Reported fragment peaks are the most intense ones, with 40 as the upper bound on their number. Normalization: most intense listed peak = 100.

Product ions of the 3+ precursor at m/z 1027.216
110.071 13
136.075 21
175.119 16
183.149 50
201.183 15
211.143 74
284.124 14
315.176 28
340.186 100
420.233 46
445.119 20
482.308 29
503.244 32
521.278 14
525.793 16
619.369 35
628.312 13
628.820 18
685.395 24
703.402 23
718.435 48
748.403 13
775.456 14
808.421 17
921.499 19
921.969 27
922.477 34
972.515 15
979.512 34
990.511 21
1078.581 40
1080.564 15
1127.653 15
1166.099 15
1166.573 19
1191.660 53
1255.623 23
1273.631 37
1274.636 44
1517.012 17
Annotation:
- 175.119: y1 +R
- 703.402: y7
- 990.511: y10 +TAD
- 1273.631: y13 +PGE
- 619.369: b3 +[+304.2054]-SNL
- 718.435: b4 +V
- 775.456: b5 +G
- 979.512: b7 +M[+15.9949]G
- 1078.581: b8 +V
- 1191.660: b9 +I
- 315.176: y3-H2O
- 685.395: y7-H2O
- 972.515: y10-H2O
- 1255.623: y13-H2O
- 628.312: y13-H2O^2
- 1127.653: b9-CH4SO
- 183.149: internal IP-CO
- 211.143: internal IP
- 284.124: internal PGE
- 340.186: internal PLE
- 503.244: internal PLEY
- 136.075: immonium Y
- 628.820: y13-H2O^2 13C
- 1274.636: y13 13C
Assignment: [+304.2054]-SNLVGM[+15.9949]GVIPLEYLPGETADSLGLTGR, 0.90
PTMs: an iTRAQ 8-plex tag on the N-terminus and oxidation on M6; Monoisotopic mass: 3078.6214 Da; Matched intensity: 71%; Bonds covered: 10 of 26; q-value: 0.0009; Measured neutral mass: 3078.626 Da

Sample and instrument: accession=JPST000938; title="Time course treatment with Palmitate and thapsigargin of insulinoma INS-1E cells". The biological source of the sample is Rattus rattus. Sample details: material: INS-1E insulinoma cells; strain: INS-1E. Protein digestion was performed with trypsin. Instrument: LTQ Orbitrap Velos; fragmentation: HCD.